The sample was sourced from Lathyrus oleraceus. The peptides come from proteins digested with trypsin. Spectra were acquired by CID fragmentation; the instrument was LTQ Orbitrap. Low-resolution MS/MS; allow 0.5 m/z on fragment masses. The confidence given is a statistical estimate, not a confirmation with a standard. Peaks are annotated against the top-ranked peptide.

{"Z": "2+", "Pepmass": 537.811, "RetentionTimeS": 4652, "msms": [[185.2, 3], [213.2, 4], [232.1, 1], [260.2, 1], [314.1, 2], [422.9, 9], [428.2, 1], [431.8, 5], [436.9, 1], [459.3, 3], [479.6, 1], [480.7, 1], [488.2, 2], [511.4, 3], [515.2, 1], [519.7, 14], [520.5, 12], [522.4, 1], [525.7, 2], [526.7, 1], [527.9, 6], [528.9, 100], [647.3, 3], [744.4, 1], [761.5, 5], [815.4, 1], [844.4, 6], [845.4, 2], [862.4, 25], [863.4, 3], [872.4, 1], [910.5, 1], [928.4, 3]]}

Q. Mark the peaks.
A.
459.3 y4
647.3 y6
761.5 y7
862.4 y8
431.8 y8++
488.2 y9++
213.2 b2
928.4 b9
844.4 y8-H2O
422.9 y8-H2O++
511.4 b5-H2O
185.2 a2
528.9 parent-H2O++
863.4 y8 iso1

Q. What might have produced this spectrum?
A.
- VLTNTSAQIK	firm